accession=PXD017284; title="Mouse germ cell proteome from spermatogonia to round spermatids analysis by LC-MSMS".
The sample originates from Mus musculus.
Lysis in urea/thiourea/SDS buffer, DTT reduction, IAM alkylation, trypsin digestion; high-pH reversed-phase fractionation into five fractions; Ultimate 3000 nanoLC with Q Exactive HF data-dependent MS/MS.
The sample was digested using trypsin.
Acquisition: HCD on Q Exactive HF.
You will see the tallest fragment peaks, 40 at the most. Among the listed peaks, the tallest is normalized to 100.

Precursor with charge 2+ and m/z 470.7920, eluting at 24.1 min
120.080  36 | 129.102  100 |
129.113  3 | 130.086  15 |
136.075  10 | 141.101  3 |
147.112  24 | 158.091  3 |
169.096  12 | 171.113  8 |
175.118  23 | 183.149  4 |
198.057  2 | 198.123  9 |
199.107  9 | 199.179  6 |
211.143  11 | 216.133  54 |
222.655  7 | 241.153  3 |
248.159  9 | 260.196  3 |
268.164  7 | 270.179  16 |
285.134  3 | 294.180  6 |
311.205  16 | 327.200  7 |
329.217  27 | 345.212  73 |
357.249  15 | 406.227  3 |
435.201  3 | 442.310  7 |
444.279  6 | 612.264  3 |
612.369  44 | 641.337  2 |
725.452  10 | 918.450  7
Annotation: 147.11 y1 +K | 248.16 y2 +T | 345.21 y3 +P | 444.28 y4 +V | 612.37 y6 +PA | 725.45 y7 +I | 216.13 b2 +SK | 329.22 b3 +I | 129.10 y1-H2O | 130.09 y1-NH3 | 327.20 y3-H2O | 198.12 b2-H2O | 199.11 b2-NH3 | 311.21 b3-H2O | 141.10 int(PA-CO) | 169.10 int(PA) | 171.11 int(AV) | 183.15 int(IP-CO) | 211.14 int(IP) | 268.16 int(PAV)
Candidate sequences:
1. SKIPAVPTK, 99%
Mass error: -6.2 ppm
From protein: Valine--tRNA ligase, mitochondrial (Vars2, Q3U2A8)
Residues: 66-74
Residues the ladder does not order: S1-K2, P4-A5